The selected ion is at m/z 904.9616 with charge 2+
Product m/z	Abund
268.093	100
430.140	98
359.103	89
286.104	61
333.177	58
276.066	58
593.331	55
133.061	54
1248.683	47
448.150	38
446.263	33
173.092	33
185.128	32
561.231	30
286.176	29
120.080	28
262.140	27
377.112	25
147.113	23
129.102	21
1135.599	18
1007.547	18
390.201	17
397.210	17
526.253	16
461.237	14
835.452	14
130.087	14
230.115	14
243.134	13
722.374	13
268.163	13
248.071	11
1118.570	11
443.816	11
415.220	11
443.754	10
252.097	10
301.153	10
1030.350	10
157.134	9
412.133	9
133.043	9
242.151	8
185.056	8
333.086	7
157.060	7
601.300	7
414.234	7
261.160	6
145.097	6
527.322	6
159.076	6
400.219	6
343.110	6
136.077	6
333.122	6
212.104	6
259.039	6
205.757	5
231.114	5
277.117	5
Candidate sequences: {"DC(cam)TALLQTALEFIADK": "99%"}
Modifications: carbamidomethylation on C2
Molecular formula: C79H129N19O27S
Monoisotopic mass: 1807.9026 Da
Share of listed intensity explained: 72%
Bond coverage: 13 of 15
Residues whose order the peaks leave open: D1-C2, T8-A9
Fragment matches: 147.113: y1 +K, 262.140: y2 +D, 333.177: y3 +A, 446.263: y4 +I, 593.331: y5 +F, 722.374: y6 +E, 835.452: y7 +L, 1007.547: y9 +TA, 1135.599: y10 +Q, 1248.683: y11 +L, 276.066: b2 +DC(cam), 377.112: b3 +T, 448.150: b4 +A, 561.231: b5 +L, 129.102: y1-H2O, 130.087: y1-NH3, 1118.570: y10-NH3, 359.103: b3-H2O, 430.140: b4-H2O, 248.071: a2, 145.097: TA-CO internal, 157.134: AL-CO internal, 173.092: TA internal, 185.128: AL internal, 212.104: QT-H2O internal, 230.115: QT internal, 242.151: LQ internal, 243.134: LE internal, 261.160: FI internal, 268.163: TAL-H2O internal, 277.117: EF internal, 286.176: TAL internal, 301.153: QTA internal, 333.122: C(cam)TA internal, 390.201: LEF internal, 414.234: LQTA internal, 415.220: TALE internal, 461.237: ALEF internal, 120.080: F immonium, 133.043: C(cam) immonium

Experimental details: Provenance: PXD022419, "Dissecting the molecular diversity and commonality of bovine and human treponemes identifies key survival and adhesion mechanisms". Sample details: material: cell pellet. The enzyme used for digestion was trypsin. These spectra were measured on Q Exactive.